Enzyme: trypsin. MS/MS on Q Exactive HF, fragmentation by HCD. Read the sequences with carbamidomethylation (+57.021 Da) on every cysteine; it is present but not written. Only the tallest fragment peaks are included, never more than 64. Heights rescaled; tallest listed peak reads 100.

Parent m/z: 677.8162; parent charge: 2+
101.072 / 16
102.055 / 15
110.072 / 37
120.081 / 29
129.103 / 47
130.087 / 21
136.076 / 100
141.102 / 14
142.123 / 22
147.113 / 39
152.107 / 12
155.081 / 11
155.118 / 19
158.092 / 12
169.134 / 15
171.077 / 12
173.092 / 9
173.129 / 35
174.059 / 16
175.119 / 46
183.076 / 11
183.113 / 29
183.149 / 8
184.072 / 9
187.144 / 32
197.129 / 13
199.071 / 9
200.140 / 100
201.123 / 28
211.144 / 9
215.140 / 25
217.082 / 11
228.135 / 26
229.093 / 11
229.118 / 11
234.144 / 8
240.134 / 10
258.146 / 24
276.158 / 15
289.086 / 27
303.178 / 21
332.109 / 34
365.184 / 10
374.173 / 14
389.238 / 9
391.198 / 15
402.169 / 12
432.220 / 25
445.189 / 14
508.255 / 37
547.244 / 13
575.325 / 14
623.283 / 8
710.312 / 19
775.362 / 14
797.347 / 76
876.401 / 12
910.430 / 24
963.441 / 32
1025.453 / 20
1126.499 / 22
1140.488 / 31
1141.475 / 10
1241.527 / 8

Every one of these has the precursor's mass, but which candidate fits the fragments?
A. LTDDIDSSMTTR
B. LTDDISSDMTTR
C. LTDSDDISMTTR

(B)
Number of matched b and y ions: 9 for A, 11 for B and 6 for C.

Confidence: firm
Peaks accounted for:
ion	m/z
y1-NH3	158.092
y1	175.119
a2	187.144
b2-H2O	197.129
b2	215.140
int(TDD)	332.109
b4	445.189
y4	508.255
y5	623.283
y6	710.312
y7	797.347
y8	910.430
y9	1025.453
y10	1140.488
y11	1241.527